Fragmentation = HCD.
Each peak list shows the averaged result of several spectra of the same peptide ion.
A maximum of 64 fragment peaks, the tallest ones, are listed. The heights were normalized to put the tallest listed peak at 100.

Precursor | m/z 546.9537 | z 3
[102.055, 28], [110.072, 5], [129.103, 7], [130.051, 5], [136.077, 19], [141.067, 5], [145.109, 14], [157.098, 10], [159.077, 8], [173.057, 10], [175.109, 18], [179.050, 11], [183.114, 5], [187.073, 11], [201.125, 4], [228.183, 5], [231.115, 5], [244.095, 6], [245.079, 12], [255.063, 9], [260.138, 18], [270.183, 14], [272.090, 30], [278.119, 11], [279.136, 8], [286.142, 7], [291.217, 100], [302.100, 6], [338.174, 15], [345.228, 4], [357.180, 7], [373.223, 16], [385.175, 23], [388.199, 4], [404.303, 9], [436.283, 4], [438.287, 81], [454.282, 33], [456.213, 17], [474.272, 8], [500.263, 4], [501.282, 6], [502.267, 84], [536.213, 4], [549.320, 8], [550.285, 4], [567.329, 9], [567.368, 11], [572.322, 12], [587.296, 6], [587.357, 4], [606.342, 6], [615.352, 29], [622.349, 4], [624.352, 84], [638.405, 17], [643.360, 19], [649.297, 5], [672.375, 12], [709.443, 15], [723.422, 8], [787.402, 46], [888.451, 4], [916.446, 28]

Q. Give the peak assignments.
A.
* 291.217 = y1 +K(itraq4)
* 438.287 = y2 +F
* 567.329 = y3 +E
* 624.352 = y4 +G
* 723.422 = y5 +V
* 260.138 = b1 +(itraq4)-D
* 373.223 = b2 +L
* 502.267 = b3 +E
* 615.352 = b4 +I
* 672.375 = b5 +G
* 787.402 = b6 +D
* 916.446 = b7 +E
* 549.320 = y3-H2O
* 606.342 = y4-H2O
* 345.228 = a2
* 474.272 = a3
* 587.357 = a4
* 888.451 = a7
* 129.103 = int VG-CO
* 157.098 = int VG
* 159.077 = int GE-CO
* 173.057 = int GD
* 187.073 = int GE
* 245.079 = int DE
* 286.142 = int IGD
* 302.100 = int GDE
* 102.055 = imm E
* 145.109 = tag ion

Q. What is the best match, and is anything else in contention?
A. (itraq4)-DLEIGDEVGEFK(itraq4) [99%]